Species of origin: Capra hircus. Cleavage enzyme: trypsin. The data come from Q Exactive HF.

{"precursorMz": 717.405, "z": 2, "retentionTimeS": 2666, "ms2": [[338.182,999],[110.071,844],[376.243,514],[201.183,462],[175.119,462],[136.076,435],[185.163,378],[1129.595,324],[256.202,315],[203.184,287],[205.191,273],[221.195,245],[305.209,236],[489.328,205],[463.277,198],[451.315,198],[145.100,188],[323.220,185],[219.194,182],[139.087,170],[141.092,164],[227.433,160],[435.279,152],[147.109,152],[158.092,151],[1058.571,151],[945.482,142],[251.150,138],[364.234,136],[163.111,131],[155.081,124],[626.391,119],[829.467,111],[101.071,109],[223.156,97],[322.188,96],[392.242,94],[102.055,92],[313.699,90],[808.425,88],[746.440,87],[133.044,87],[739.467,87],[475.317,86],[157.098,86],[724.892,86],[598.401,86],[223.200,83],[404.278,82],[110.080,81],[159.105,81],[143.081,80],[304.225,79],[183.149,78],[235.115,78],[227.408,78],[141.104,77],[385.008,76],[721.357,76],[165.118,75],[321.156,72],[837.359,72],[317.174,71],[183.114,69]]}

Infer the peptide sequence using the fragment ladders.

Neutral mass 1432.795 Da (precursor m/z 717.405, 2+).

For the y series, read from the C-terminus and start from water plus a proton (19.018):
y1 175.119: +156.101 = R
y2 338.182: +163.063 = Y
y? 808.425: +470.243 = residues not identified by this step
y? 945.482: +137.057 = H
y? 1058.571: +113.089 = L/I
Gap from the last y ion to MH+: 375.23 = A with the terminal +304.21

Starting from a proton (1.007), the b series reads from the N-terminus:
b1 376.243: +375.236 = A with the terminal +304.21
b2 489.328: +113.085 = L/I
b3 626.391: +137.063 = H
b4 739.467: +113.076 = L/I

Between the cleavages of b 739.467 and y 338.182, by the precursor mass: 357.16 = residues not identified by this step

Result: [+304.2054]-ALHL[gap 357.16]YR, incomplete where a mass is shown. Each L may be isoleucine.

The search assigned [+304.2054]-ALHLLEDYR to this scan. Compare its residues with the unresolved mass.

LED accounts for the 357.16 gap (calc. 357.154).
The peptide's calculated mass is 1432.798 Da.

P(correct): 98%
Labelled peaks:
| m/z | ion |
|---|---|
| 102.06 | immonium E |
| 110.07 | immonium H |
| 136.08 | immonium Y |
| 158.09 | y1-NH3 |
| 175.12 | y1 |
| 321.16 | y2-NH3 |
| 338.18 | y2 |
| 364.23 | internal LHL |
| 376.24 | b1 |
| 489.33 | b2 |
| 598.40 | a3 |
| 626.39 | b3 |
| 739.47 | b4 |
| 808.43 | y6 |
| 945.48 | y7 |
| 1058.57 | y8 |